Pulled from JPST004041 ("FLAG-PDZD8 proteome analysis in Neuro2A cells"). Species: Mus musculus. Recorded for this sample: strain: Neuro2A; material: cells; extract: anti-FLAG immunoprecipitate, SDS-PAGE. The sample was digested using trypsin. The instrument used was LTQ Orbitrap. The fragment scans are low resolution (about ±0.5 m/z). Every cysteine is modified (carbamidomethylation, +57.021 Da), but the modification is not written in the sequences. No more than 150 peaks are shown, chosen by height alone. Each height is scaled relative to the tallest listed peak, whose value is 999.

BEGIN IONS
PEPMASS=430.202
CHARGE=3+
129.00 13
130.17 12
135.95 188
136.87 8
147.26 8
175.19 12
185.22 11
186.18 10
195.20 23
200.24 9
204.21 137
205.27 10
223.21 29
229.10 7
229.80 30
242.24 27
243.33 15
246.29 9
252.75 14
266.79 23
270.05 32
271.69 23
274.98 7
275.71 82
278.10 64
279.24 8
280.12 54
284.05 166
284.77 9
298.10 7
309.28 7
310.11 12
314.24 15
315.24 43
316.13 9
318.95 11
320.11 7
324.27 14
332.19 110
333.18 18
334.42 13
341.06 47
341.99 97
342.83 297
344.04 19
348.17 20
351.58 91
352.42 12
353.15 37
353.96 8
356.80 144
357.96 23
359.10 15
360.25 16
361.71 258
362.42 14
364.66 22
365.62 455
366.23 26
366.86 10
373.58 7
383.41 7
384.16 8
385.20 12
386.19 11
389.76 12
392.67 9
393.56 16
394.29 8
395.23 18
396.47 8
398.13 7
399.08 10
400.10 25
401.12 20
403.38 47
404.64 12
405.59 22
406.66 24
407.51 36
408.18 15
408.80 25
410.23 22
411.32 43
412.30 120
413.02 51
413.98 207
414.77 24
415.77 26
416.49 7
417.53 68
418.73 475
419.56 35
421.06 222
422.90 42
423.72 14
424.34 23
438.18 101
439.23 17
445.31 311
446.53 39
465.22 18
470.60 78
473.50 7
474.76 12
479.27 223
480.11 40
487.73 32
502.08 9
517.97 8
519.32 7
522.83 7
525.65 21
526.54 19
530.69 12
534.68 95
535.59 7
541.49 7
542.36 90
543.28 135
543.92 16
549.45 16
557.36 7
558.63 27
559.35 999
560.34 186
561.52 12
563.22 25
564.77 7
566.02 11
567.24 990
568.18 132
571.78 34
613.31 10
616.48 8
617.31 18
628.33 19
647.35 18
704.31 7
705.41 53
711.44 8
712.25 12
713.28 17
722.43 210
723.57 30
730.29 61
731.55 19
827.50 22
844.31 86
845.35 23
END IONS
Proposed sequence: HGENEYNLQGK
Conf.: 99%
Mods: none
Elemental formula: C54H81N17O20
Calculated mass: 1287.5844 Da
Explained intensity: 54%
Taxon: Mus musculus
Residues whose order the peaks leave open: H1-G2, E3-N4
Peak labels: 559.35 y5, 567.24 b5, 365.62 b6++, 445.31 y4, 361.71 y6++, 479.27 b8++, 722.43 y6, 560.34 y5 13C, 284.05 b5++, 356.80 b6-H2O++, 204.21 y2, 543.28 b9++, 568.18 b5 13C, 332.19 y3, 438.18 b4, 542.36 y5-NH3, 844.31 b7, 730.29 b6, 571.78 b10++, 723.57 y6 13C, 195.20 b2, 845.35 b7 13C, 439.23 b4 13C